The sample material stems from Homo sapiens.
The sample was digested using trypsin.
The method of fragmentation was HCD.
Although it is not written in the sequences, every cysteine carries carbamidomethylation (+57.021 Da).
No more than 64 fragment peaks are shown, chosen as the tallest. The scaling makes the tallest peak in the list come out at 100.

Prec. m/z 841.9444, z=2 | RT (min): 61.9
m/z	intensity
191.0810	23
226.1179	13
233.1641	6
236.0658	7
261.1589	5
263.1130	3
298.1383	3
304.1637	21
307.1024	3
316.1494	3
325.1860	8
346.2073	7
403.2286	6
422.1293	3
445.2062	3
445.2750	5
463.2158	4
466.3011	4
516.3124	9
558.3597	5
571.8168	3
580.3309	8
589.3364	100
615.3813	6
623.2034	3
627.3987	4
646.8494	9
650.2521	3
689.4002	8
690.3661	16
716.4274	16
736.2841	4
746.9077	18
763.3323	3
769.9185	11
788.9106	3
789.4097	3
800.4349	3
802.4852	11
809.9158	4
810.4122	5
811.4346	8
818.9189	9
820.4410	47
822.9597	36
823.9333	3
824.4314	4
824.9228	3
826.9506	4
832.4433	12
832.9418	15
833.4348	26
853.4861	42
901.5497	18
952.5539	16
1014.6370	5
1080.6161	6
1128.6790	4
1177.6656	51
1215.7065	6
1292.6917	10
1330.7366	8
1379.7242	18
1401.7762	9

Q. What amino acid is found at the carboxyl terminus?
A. Arginine, R.

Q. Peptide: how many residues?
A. Its length is 14 residues.

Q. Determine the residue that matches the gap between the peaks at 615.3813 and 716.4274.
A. The match is threonine (T): gap 101.0461, residue mass 101.0477.

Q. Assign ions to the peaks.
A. {"403.2286": "y_3 +VER", "516.3124": "y_4 +L", "615.3813": "y_5 +V", "716.4274": "y_6 +T", "853.4861": "y_7 +H", "952.5539": "y_8 +V", "1080.6161": "y_9 +Q", "1177.6656": "y_10 +P", "589.3364": "y_10^2", "1292.6917": "y_11 +D", "646.8494": "y_11^2", "746.9077": "y_13^2 +LS", "191.0810": "b_1 +(+43.01)-F", "304.1637": "b_2 +L", "1379.7242": "b_12", "690.3661": "b_12^2", "580.3309": "y_10-18^2", "832.9418": "parent-18^2", "833.4348": "parent-17^2", "226.1179": "int PQ", "298.1383": "int LSD-18", "316.1494": "int LSD", "325.1860": "int PQV"}

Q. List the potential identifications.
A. (+43.01)-FLSDPQVHTVLVER
Conf.: 99%